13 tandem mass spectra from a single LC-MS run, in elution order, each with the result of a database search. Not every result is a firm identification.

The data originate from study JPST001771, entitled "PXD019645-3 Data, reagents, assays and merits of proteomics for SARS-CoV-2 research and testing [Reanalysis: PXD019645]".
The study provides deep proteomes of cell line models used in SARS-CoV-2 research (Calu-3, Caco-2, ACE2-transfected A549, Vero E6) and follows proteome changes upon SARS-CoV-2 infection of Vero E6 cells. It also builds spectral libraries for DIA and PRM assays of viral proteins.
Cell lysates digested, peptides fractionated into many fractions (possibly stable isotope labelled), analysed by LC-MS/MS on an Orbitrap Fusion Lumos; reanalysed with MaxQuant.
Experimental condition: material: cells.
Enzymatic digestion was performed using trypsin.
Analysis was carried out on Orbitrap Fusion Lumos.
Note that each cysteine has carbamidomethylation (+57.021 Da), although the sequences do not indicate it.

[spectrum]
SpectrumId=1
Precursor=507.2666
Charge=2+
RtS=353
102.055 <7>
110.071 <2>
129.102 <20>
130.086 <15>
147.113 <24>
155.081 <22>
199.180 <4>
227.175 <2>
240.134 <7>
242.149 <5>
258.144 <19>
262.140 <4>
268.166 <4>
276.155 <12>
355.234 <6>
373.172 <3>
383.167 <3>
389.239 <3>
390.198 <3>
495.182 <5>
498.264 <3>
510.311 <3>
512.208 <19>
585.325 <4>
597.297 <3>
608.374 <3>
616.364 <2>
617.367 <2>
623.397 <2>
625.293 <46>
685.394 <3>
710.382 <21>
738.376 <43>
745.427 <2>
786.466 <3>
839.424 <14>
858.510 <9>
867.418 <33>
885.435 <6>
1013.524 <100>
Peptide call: (pyro)-QRDELIEK
Confidence: 0.99
Mods: cyclisation to pyroglutamate on the N-terminus
Cleavages seen: 5 of 7
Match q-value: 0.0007
Identified fragments:
m/z 147.11: y1
m/z 276.16: y2
m/z 389.24: y3
m/z 383.17: b3
m/z 512.21: b4
m/z 625.29: b5
m/z 738.38: b6
m/z 867.42: b7
m/z 129.10: y1-H2O
m/z 130.09: y1-NH3
m/z 258.14: y2-H2O
m/z 495.18: b4-NH3
m/z 597.30: a5
m/z 710.38: a6
m/z 839.42: a7
m/z 498.26: parent-H2O(2+)
m/z 1013.52: parent
m/z 199.18: internal LI-CO
m/z 227.18: internal LI
m/z 102.06: imm(E)

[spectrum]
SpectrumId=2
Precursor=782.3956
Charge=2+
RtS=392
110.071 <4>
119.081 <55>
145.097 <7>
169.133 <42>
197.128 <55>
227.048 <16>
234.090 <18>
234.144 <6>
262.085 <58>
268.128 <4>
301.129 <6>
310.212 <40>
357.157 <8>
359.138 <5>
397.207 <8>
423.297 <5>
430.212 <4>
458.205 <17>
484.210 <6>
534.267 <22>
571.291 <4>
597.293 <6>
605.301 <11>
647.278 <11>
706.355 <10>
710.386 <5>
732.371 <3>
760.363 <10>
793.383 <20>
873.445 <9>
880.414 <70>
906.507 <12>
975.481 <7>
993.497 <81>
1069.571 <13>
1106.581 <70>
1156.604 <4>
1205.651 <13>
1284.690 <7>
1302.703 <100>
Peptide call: TCPVIISSTAHYSK
Confidence: 0.99
Mods: only the fixed ones
Cleavages seen: 11 of 13
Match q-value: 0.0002
Identified fragments:
m/z 234.14: y2
m/z 397.21: y3
m/z 534.27: y4
m/z 605.30: y5
m/z 706.36: y6
m/z 793.38: y7
m/z 880.41: y8
m/z 993.50: y9
m/z 1106.58: y10
m/z 1205.65: y11
m/z 1302.70: y12
m/z 262.09: b2
m/z 359.14: b3
m/z 458.21: b4
m/z 571.29: b5
m/z 975.48: y9-H2O
m/z 1284.69: y12-H2O
m/z 234.09: a2
m/z 430.21: a4
m/z 169.13: internal PV-CO
m/z 197.13: internal PV
m/z 301.13: internal HY
m/z 310.21: internal PVI
m/z 357.16: internal CPV
m/z 423.30: internal PVII
m/z 110.07: imm(H)

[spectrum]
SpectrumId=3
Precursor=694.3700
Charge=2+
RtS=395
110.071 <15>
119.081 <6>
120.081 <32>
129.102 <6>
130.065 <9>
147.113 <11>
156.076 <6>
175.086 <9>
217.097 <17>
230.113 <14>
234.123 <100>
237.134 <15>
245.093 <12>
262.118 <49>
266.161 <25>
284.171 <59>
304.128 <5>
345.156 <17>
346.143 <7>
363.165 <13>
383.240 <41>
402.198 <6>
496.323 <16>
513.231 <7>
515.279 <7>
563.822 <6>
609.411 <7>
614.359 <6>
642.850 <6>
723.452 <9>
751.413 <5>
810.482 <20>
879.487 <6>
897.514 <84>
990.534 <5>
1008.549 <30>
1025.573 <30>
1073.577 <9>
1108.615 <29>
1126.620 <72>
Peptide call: NFTQSSNLIVHK
Confidence: 0.99
Mods: none
Cleavages seen: 10 of 11
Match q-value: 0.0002
Identified fragments:
m/z 147.11: y1
m/z 284.17: y2
m/z 383.24: y3
m/z 496.32: y4
m/z 609.41: y5
m/z 723.45: y6
m/z 810.48: y7
m/z 897.51: y8
m/z 1025.57: y9
m/z 1126.62: y10
m/z 262.12: b2
m/z 363.17: b3
m/z 129.10: y1-H2O
m/z 266.16: y2-H2O
m/z 1008.55: y9-NH3
m/z 1108.62: y10-H2O
m/z 245.09: b2-NH3
m/z 345.16: b3-H2O
m/z 346.14: b3-NH3
m/z 234.12: a2
m/z 230.11: internal TQ
m/z 237.13: internal VH
m/z 402.20: internal SSNL
m/z 110.07: imm(H)
m/z 120.08: imm(F)

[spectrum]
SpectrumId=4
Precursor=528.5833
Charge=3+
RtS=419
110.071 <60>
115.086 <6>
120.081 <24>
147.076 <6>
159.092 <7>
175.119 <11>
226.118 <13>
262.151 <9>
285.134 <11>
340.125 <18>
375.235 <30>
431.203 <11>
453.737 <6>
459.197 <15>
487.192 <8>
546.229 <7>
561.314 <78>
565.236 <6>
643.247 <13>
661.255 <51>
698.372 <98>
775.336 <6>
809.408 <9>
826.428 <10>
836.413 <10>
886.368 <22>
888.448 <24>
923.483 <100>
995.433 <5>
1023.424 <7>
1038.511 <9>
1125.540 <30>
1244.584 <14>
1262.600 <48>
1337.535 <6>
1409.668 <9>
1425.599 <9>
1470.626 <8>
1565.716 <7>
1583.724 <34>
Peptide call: SSFHSDPQHWLSR
Confidence: 0.99
Mods: none
Cleavages seen: 11 of 12
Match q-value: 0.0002
Identified fragments:
m/z 175.12: y1
m/z 262.15: y2
m/z 375.24: y3
m/z 561.31: y4
m/z 698.37: y5
m/z 826.43: y6
m/z 923.48: y7
m/z 1038.51: y8
m/z 1125.54: y9
m/z 1262.60: y10
m/z 1409.67: y11
m/z 459.20: b4
m/z 546.23: b5
m/z 661.26: b6
m/z 886.37: b8
m/z 1023.42: b9
m/z 809.41: y6-NH3
m/z 1244.58: y10-H2O
m/z 643.25: b6-H2O
m/z 147.08: a2
m/z 431.20: a4
m/z 995.43: a9
m/z 1583.72: parent
m/z 226.12: internal PQ
m/z 285.13: internal FH
m/z 340.13: internal HSD
m/z 487.19: internal FHSD
m/z 110.07: imm(H)
m/z 120.08: imm(F)
m/z 159.09: imm(W)

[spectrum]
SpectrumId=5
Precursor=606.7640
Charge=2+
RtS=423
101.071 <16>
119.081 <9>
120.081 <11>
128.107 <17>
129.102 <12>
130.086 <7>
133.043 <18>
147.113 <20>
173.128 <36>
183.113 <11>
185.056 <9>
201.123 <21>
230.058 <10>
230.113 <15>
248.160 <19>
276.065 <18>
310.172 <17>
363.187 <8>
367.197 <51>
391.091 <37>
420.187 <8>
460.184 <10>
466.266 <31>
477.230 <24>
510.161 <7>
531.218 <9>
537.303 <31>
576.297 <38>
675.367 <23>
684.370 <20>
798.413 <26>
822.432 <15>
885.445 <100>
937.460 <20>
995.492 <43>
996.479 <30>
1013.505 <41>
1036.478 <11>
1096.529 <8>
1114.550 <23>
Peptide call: CDDFVVNDTK
Confidence: 0.99
Mods: only the fixed ones
Cleavages seen: 8 of 9
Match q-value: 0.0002
Identified fragments:
m/z 147.11: y1
m/z 248.16: y2
m/z 363.19: y3
m/z 477.23: y4
m/z 576.30: y5
m/z 675.37: y6
m/z 822.43: y7
m/z 937.46: y8
m/z 276.07: b2
m/z 391.09: b3
m/z 129.10: y1-H2O
m/z 130.09: y1-NH3
m/z 133.04: a1
m/z 120.08: imm(F)

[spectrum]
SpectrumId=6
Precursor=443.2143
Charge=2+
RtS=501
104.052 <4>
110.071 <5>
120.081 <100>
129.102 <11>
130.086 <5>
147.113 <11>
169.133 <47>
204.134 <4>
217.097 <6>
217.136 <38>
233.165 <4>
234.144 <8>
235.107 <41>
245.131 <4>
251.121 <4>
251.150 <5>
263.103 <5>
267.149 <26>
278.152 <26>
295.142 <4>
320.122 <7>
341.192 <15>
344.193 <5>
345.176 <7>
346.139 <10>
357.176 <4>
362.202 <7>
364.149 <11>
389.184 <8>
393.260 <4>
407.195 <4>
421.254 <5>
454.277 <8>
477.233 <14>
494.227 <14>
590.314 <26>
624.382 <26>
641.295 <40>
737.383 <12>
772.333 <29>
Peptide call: IMFSEMK
Confidence: 0.80
Not ruled out: LMFSEMK, 0.20
I/L variants: identical fragment masses.
Identified fragments (top candidate):
m/z 147.11: y1
m/z 278.15: y2
m/z 407.20: y3
m/z 494.23: y4
m/z 641.30: y5
m/z 772.33: y6
m/z 245.13: b2
m/z 129.10: y1-H2O
m/z 130.09: y1-NH3
m/z 389.18: y3-H2O
m/z 217.14: a2
m/z 217.10: internal FS-H2O
m/z 235.11: internal FS
m/z 346.14: internal FSE-H2O
m/z 364.15: internal FSE
m/z 104.05: imm(M)
m/z 120.08: imm(F)

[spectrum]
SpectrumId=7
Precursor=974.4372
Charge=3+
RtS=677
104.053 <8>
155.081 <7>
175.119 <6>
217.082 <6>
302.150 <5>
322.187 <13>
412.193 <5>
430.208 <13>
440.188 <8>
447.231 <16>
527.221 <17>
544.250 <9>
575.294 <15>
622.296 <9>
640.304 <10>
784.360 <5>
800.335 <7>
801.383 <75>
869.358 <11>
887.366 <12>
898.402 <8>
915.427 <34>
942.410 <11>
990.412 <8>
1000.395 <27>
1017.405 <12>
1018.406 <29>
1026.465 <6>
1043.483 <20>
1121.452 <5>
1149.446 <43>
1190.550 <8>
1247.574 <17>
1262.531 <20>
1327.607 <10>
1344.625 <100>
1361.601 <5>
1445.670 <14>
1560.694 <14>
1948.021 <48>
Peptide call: SSQHSLCSMMIVDTPGFQNPEQGGSAR
Confidence: 0.99
Mods: only the fixed ones
Cleavages seen: 19 of 26
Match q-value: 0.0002
Identified fragments:
m/z 175.12: y1
m/z 447.23: y5
m/z 575.29: y6
m/z 801.38: y8
m/z 915.43: y9
m/z 1043.48: y10
m/z 1190.55: y11
m/z 1247.57: y12
m/z 1344.63: y13
m/z 1445.67: y14
m/z 1560.69: y15
m/z 440.19: b4
m/z 527.22: b5
m/z 640.30: b6
m/z 800.34: b7
m/z 887.37: b8
m/z 1018.41: b9
m/z 1149.45: b10
m/z 1262.53: b11
m/z 1361.60: b12
m/z 430.21: y5-NH3
m/z 784.36: y8-NH3
m/z 898.40: y9-NH3
m/z 1026.47: y10-NH3
m/z 1327.61: y13-NH3
m/z 622.30: b6-H2O
m/z 869.36: b8-H2O
m/z 1000.40: b9-H2O
m/z 412.19: a4
m/z 990.41: a9
m/z 1121.45: a10
m/z 155.08: internal PG
m/z 217.08: internal DT
m/z 302.15: internal PGF
m/z 544.25: internal PGFQN
m/z 104.05: imm(M)

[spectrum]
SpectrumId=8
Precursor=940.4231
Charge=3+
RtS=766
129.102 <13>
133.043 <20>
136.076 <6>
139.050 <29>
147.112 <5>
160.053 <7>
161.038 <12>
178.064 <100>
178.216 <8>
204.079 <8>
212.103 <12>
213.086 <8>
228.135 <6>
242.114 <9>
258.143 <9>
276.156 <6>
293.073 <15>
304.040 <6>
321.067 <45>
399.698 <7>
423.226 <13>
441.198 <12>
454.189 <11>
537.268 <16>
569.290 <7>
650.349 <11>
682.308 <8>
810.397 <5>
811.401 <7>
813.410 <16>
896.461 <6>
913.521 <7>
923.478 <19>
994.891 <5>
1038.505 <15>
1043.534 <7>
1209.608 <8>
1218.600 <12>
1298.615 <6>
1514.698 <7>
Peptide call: CCPGSPDIDKLDVATM(ox)TEYLNFEK
Confidence: 0.90
Mods: oxidation on M16
Cleavages seen: 7 of 23
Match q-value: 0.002
Identified fragments:
m/z 147.11: y1
m/z 276.16: y2
m/z 423.23: y3
m/z 537.27: y4
m/z 650.35: y5
m/z 813.41: y6
m/z 321.07: b2
m/z 129.10: y1-H2O
m/z 258.14: y2-H2O
m/z 1298.62: y11-CH4SO
m/z 133.04: a1
m/z 293.07: a2
m/z 242.11: internal PGS
m/z 441.20: internal PDID
m/z 454.19: internal PGSPD
m/z 569.29: internal PDIDK
m/z 136.08: imm(Y)

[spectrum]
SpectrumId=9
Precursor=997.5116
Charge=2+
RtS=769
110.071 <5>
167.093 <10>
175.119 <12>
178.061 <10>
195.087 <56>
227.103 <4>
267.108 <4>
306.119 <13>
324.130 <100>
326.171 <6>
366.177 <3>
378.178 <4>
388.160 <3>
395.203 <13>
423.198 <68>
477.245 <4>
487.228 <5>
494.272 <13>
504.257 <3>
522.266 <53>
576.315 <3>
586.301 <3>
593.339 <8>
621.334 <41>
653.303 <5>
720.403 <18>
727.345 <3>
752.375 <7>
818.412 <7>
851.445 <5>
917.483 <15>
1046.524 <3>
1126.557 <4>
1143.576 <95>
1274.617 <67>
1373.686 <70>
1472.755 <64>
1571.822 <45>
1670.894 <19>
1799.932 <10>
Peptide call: GHEVVVVMPEVSWQLER
Confidence: 0.99
Mods: none
Cleavages seen: 11 of 16
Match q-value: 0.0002
Identified fragments:
m/z 175.12: y1
m/z 818.41: y6
m/z 917.48: y7
m/z 1046.52: y8
m/z 1143.58: y9
m/z 1274.62: y10
m/z 1373.69: y11
m/z 1472.76: y12
m/z 1571.82: y13
m/z 1670.89: y14
m/z 1799.93: y15
m/z 195.09: b2
m/z 324.13: b3
m/z 423.20: b4
m/z 522.27: b5
m/z 621.33: b6
m/z 720.40: b7
m/z 851.45: b8
m/z 1126.56: y9-NH3
m/z 306.12: b3-H2O
m/z 504.26: b5-H2O
m/z 167.09: a2
m/z 395.20: a4
m/z 494.27: a5
m/z 593.34: a6
m/z 227.10: internal PE
m/z 267.11: internal HE
m/z 326.17: internal PEV
m/z 366.18: internal HEV
m/z 110.07: imm(H)

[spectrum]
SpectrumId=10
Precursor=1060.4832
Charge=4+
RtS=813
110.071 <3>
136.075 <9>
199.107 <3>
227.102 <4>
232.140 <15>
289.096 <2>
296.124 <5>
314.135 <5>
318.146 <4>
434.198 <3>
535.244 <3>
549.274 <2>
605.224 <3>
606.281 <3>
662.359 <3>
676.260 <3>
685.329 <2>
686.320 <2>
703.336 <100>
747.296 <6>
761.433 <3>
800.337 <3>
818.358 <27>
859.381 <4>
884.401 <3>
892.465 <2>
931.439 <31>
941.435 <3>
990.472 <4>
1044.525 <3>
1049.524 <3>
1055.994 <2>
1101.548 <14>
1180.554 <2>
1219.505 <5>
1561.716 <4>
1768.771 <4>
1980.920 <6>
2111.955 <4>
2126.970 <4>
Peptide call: MDDKDAAAICQPSAGVHIVMPGYYSPESM(ox)GLLDPATSDGR
Confidence: 0.80
Not ruled out: MDDKDAAAICQPSAGVHIVM(ox)PGYYSPESMGLLDPATSDGR, 0.10
These differ only in where the modification sits.
Identified fragments (top candidate):
m/z 232.14: y2
m/z 434.20: y4
m/z 535.24: y5
m/z 606.28: y6
m/z 703.34: y7
m/z 818.36: y8
m/z 931.44: y9
m/z 1044.53: y10
m/z 1101.55: y11
m/z 1561.72: y15
m/z 605.22: b5
m/z 676.26: b6
m/z 747.30: b7
m/z 1219.51: b11
m/z 884.40: b17(2+)
m/z 990.47: b19(2+)
m/z 1055.99: b20(2+)
m/z 1768.77: b33(2+)
m/z 685.33: y7-H2O
m/z 686.32: y7-NH3
m/z 2111.96: y20-NH3
m/z 800.34: b8-H2O
m/z 199.11: internal PE-CO
m/z 227.10: internal PE
m/z 289.10: internal CQ
m/z 296.12: internal SPE-H2O
m/z 314.14: internal SPE
m/z 318.15: internal PGY
m/z 549.27: internal PSAGVH
m/z 110.07: imm(H)
m/z 136.08: imm(Y)

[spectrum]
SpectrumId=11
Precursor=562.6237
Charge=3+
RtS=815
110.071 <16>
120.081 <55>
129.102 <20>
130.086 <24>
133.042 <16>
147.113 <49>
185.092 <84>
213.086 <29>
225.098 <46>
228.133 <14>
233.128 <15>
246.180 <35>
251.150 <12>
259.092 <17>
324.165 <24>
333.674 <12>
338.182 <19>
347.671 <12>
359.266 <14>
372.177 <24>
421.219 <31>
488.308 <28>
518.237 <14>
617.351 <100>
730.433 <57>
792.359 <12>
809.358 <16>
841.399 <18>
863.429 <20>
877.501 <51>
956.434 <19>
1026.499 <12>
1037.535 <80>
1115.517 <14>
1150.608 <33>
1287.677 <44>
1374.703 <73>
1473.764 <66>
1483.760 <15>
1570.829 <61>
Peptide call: DPVSHICFIEEIVK
Confidence: 0.99
Mods: only the fixed ones
Cleavages seen: 13 of 13
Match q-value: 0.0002
Identified fragments:
m/z 147.11: y1
m/z 246.18: y2
m/z 359.27: y3
m/z 488.31: y4
m/z 617.35: y5
m/z 730.43: y6
m/z 877.50: y7
m/z 1037.54: y8
m/z 1150.61: y9
m/z 1287.68: y10
m/z 1374.70: y11
m/z 1473.76: y12
m/z 1570.83: y13
m/z 213.09: b2
m/z 809.36: b7
m/z 956.43: b8
m/z 129.10: y1-H2O
m/z 130.09: y1-NH3
m/z 518.24: b5-H2O
m/z 185.09: a2
m/z 225.10: internal SH
m/z 251.15: internal HI
m/z 259.09: internal EE
m/z 324.17: internal VSH
m/z 338.18: internal SHI
m/z 372.18: internal IEE
m/z 421.22: internal PVSH
m/z 110.07: imm(H)
m/z 120.08: imm(F)
m/z 133.04: imm(C(cam))

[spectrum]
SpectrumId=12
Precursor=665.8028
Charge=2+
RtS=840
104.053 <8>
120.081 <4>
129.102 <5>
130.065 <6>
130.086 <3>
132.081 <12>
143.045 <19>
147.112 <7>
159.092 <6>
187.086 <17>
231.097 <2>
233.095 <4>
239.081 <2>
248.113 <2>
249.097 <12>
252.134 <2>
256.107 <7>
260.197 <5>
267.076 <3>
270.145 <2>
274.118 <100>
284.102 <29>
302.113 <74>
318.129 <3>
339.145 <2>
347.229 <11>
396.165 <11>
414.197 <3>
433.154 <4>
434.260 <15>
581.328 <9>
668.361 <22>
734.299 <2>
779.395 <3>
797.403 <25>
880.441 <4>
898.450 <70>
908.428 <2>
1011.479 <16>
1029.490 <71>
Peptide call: DWMTESFSSLK
Confidence: 0.99
Mods: none
Cleavages seen: 9 of 10
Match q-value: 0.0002
Identified fragments:
m/z 147.11: y1
m/z 260.20: y2
m/z 347.23: y3
m/z 434.26: y4
m/z 581.33: y5
m/z 668.36: y6
m/z 797.40: y7
m/z 898.45: y8
m/z 1029.49: y9
m/z 302.11: b2
m/z 433.15: b3
m/z 129.10: y1-H2O
m/z 130.09: y1-NH3
m/z 779.40: y7-H2O
m/z 880.44: y8-H2O
m/z 1011.48: y9-H2O
m/z 284.10: b2-H2O
m/z 274.12: a2
m/z 231.10: internal TE
m/z 233.10: internal MT
m/z 318.13: internal WM
m/z 104.05: imm(M)
m/z 120.08: imm(F)
m/z 159.09: imm(W)

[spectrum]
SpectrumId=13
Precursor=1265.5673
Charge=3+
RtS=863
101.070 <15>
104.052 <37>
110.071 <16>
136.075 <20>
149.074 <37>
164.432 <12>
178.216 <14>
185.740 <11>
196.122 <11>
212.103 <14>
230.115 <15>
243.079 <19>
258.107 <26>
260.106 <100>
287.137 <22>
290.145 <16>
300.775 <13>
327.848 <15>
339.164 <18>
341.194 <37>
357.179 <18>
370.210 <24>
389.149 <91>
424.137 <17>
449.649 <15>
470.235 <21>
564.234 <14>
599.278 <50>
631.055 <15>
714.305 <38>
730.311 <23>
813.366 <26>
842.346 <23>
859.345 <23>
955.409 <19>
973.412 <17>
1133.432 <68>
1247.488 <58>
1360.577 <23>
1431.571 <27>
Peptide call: MQELNNEINMQQTVIYQASQALNCCVDEEHGK
Confidence: 0.90
Mods: only the fixed ones
Cleavages seen: 14 of 31
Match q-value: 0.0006
Identified fragments:
m/z 341.19: y3
m/z 470.24: y4
m/z 599.28: y5
m/z 714.31: y6
m/z 813.37: y7
m/z 973.41: y8
m/z 1133.43: y9
m/z 1247.49: y10
m/z 1360.58: y11
m/z 1431.57: y12
m/z 260.11: b2
m/z 389.15: b3
m/z 730.31: b6
m/z 859.35: b7
m/z 243.08: b2-NH3
m/z 842.35: b7-NH3
m/z 955.41: b8-NH3
m/z 212.10: internal QT-H2O
m/z 230.12: internal QT
m/z 258.11: internal QE
m/z 287.14: internal QAS
m/z 339.16: internal ELN-H2O
m/z 357.18: internal ELN
m/z 101.07: imm(Q)
m/z 104.05: imm(M)
m/z 110.07: imm(H)
m/z 136.08: imm(Y)